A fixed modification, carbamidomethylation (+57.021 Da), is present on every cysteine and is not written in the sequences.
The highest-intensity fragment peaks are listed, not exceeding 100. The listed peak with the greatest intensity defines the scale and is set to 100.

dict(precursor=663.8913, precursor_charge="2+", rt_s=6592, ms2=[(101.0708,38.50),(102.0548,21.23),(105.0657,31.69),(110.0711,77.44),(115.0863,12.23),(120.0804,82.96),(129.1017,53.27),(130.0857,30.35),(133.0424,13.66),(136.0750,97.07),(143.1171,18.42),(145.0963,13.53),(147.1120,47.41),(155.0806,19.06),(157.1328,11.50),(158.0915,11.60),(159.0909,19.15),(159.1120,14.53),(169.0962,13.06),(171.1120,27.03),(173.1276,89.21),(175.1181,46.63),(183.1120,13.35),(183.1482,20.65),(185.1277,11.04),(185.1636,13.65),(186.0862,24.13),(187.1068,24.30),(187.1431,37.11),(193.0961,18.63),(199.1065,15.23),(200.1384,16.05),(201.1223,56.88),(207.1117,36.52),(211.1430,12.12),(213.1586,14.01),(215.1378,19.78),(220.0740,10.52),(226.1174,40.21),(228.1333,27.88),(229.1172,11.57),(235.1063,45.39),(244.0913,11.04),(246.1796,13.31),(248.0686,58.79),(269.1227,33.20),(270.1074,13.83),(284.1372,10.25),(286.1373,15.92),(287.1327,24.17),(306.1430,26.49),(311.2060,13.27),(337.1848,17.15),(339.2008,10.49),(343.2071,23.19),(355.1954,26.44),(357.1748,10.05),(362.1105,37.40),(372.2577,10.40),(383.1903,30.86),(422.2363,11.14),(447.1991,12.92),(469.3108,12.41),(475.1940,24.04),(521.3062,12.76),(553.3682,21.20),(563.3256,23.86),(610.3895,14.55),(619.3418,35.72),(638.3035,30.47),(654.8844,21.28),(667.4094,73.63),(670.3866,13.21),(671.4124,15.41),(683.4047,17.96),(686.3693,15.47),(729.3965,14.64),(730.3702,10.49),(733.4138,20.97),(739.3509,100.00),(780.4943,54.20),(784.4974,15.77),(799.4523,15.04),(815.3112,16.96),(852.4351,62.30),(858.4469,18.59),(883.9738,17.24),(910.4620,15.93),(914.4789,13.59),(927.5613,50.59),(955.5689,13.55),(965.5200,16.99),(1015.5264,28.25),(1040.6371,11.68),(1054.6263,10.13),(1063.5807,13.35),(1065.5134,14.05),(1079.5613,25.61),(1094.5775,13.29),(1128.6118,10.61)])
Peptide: QGTIFLGGPPLVK
Probability correct: 99%
Competing matches: -
Mods: none; Elemental formula: C63H103N15O16; Calculated monoisotopic mass: 1325.7707 Da; Share of listed intensity explained: 27%; Source protein: Methylcrotonoyl-CoA carboxylase beta chain, mitochondrial (MCCC2, A0A671XJV2); Position in protein: 237-249
Peak annotations:
147.1120	y1 +K
246.1796	y2 +V
553.3682	y5 +PPL
610.3895	y6 +G
667.4094	y7 +G
780.4943	y8 +L
927.5613	y9 +F
1040.6371	y10 +I
186.0862	b2 +QG
287.1327	b3 +T
129.1017	y1-H2O
130.0857	y1-NH3
269.1227	b3-H2O
270.1074	b3-NH3
383.1903	b4-NH3
1063.5807	b11-H2O
101.0708	a1
158.0915	a2
654.8844	precursor-H2O^2+
228.1333	internal-LGG
120.0804	imm F
Further peaks fit a co-eluting peptide: YAALYQPLFDK/2 at m/z 664.85, with b2 235.1063, b3 306.1430, y5 619.3418, y7 910.4620, y9 1094.5775

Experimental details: The sample derives from Sparus aurata. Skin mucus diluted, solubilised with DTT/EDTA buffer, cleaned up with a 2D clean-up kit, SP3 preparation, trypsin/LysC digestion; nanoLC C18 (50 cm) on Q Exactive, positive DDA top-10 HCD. Sample details: material: skin mucus; treatment: repeated net-handling. The enzyme used for digestion was trypsin. MS/MS acquired on Q Exactive.